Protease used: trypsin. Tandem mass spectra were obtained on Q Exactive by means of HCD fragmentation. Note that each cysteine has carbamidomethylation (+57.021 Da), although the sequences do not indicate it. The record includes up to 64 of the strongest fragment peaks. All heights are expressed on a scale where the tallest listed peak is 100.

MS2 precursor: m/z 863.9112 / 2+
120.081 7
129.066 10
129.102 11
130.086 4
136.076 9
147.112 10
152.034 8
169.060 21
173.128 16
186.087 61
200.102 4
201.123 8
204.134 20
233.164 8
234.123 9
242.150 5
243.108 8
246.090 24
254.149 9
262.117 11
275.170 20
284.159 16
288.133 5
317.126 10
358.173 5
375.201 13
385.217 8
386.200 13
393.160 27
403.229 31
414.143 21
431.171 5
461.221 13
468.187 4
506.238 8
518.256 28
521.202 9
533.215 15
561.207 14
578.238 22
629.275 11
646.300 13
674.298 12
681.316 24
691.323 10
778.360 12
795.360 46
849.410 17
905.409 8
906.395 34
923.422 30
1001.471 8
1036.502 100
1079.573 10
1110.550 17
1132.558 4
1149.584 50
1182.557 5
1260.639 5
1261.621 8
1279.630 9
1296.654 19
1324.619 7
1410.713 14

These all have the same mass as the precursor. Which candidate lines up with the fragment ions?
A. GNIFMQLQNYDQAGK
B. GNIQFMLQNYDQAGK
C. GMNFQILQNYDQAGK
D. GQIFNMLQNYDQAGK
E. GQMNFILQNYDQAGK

Option E: GQMNFILQNYDQAGK.

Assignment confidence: 99%
Identified fragments:
120.081 immonium F
129.066 AG internal
129.102 y1-H2O
130.086 y1-NH3
136.076 immonium Y
147.112 y1
169.060 b2-NH3
186.087 b2
200.102 QA internal
204.134 y2
234.123 NF-CO internal
242.150 LQ internal
243.108 QN internal
246.090 MN internal
262.117 NF internal
275.170 y3
317.126 b3
375.201 NFI internal
385.217 y4-H2O
386.200 y4-NH3
393.160 MNF internal
403.229 y4
414.143 b4-NH3
431.171 b4
506.238 MNFI internal
518.256 y5
521.202 QNYD internal
561.207 b5-NH3
578.238 b5
674.298 b6-NH3
681.316 y6
691.323 b6
795.360 y7
905.409 y8-H2O
906.395 y8-NH3
923.422 y8
1036.502 y9
1132.558 y10-NH3
1149.584 y10
1279.630 y11-NH3
1296.654 y11